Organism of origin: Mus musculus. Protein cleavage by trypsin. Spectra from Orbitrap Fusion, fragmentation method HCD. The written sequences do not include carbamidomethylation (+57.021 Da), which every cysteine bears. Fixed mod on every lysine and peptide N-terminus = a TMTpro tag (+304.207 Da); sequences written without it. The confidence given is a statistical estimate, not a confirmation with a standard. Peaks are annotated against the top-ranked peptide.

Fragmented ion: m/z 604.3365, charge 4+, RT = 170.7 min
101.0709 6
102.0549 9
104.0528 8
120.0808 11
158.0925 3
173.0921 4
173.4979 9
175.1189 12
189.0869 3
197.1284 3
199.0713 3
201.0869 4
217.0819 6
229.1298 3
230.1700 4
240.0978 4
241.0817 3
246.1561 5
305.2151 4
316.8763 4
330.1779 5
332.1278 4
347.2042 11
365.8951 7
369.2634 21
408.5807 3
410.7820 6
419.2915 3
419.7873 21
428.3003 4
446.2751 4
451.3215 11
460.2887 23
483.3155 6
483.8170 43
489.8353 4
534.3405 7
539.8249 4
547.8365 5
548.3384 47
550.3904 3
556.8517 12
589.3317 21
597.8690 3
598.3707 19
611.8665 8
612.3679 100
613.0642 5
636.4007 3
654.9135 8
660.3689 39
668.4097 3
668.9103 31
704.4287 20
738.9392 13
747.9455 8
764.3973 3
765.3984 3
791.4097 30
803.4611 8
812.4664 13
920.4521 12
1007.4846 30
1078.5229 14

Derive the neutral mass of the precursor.
Subtract 1.00728 from the m/z and multiply the result by 4: 2413.317 Da.

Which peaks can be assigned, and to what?
101.07 immonium Q
102.05 immonium E
104.05 immonium M
158.09 y1-NH3
173.09 int TA
175.12 y1
189.09 int SE-CO
199.07 int SE-H2O
201.09 int AE
217.08 int SE
229.13 y2-NH3
246.16 y2
305.22 tag ion
330.18 y3-NH3
332.13 int EMA
347.20 y3
369.26 b1²⁺
410.78 b2-H2O²⁺
419.79 b2²⁺
460.29 y4
483.82 b3²⁺
539.82 b4-NH3²⁺
548.34 b4²⁺
589.33 y5
612.37 b5²⁺
660.37 y6
668.91 b6²⁺
704.43 b7²⁺
738.94 b8-H2O²⁺
747.95 b8²⁺
791.41 y7
803.46 b9-H2O²⁺
812.47 b9²⁺
920.45 y8
1007.48 y9
1078.52 y10

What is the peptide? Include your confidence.
KTQEQLASEMAELTAR
Assignment confidence: confident, 99%
Could also be: none in contention

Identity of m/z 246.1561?
The identity of the m/z 246.1561 peak is y2: the last 2 residues (AR), charge 1+.

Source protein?
Moesin (Msn, P26041), residues 412 to 427.

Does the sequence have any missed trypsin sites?
Number missed: 1, directly after K1.